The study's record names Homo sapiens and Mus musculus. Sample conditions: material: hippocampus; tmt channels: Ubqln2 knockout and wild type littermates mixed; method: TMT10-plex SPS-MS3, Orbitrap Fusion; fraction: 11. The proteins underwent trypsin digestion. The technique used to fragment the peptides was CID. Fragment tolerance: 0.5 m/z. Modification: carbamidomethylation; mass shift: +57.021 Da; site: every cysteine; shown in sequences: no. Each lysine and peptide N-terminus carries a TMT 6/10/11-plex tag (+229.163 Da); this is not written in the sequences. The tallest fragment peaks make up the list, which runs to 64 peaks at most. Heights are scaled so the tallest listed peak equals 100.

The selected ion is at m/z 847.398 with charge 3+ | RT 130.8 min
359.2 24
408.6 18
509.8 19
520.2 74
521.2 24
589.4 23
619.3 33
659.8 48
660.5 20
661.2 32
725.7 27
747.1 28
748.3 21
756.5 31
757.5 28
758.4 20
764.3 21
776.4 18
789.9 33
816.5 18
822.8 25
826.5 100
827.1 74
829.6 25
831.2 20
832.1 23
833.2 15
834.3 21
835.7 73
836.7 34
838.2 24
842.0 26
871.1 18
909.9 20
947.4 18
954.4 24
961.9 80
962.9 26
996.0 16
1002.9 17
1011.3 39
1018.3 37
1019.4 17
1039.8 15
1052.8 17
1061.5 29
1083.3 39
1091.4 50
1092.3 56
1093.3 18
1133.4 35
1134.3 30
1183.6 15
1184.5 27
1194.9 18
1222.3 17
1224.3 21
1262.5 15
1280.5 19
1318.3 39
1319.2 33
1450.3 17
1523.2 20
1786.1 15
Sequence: EMVASSQEMGQDFDHVTMLR
Estimated confidence: 99%
Mods: only the fixed ones
Molecular formula: C103[13C]4H171N28[15N]O36S3
Monoisotopic mass: 2539.1708 Da
Bond coverage: 15 of 19
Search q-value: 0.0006
Protein: Spectrin beta chain, erythrocytic (Sptb, P15508)
Location: 1702-1721
Marked peaks: 520.2 -> y4, 619.3 -> y5, 756.5 -> y6, 871.1 -> y7, 1018.3 -> y8, 509.8 -> y8(2+), 1133.4 -> y9, 1318.3 -> y11, 659.8 -> y11(2+), 725.7 -> y12(2+), 789.9 -> y13(2+), 359.2 -> b1, 589.4 -> b3, 747.1 -> b5, 834.3 -> b6, 1222.3 -> b9, 835.7 -> b13(2+), 1011.3 -> b16(2+), 1061.5 -> b17(2+), 1183.6 -> b19(2+), 826.5 -> b13-18(2+), 1091.4 -> b8 or y19(2+), 521.2 -> y4 13C, 1019.4 -> y8 13C, 1134.3 -> y9 13C, 1319.2 -> y11 13C